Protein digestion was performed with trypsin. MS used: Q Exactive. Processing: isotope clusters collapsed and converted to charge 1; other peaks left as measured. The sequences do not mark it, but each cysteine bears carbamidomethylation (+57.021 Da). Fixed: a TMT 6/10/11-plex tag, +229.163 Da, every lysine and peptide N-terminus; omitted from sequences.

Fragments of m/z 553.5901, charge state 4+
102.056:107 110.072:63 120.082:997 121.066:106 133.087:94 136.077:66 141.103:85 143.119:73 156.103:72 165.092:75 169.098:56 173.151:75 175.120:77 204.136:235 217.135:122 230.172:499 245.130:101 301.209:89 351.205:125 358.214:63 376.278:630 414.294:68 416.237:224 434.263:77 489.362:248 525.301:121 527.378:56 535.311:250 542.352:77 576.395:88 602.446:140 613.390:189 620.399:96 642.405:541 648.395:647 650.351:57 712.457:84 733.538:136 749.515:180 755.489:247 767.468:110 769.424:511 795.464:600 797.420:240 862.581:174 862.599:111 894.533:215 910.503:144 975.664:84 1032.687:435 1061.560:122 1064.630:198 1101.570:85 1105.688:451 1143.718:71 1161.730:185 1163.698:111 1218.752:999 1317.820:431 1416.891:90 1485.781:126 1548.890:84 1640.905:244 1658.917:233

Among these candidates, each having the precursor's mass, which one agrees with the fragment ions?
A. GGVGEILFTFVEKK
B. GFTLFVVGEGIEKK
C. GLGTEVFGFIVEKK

B; GFTLFVVGEGIEKK. The counts of b and y ions that match are 3 for A, 14 for B and 3 for C.

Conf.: 99%
Peak identities: 1218.752 y7 | 120.082 F immonium | 648.395 b4 | 376.278 y1 | 795.464 b5 | 230.172 tag ion | 1032.687 y5 | 1317.820 y8 | 535.311 b3 | 894.533 b6 | 1161.730 y6 | 862.581 y3 | 733.538 y2 | 767.468 a5 | 102.056 E immonium | 620.399 a4 | 1416.891 y9 | 975.664 y4 | 434.263 b2 | 1143.718 y6-H2O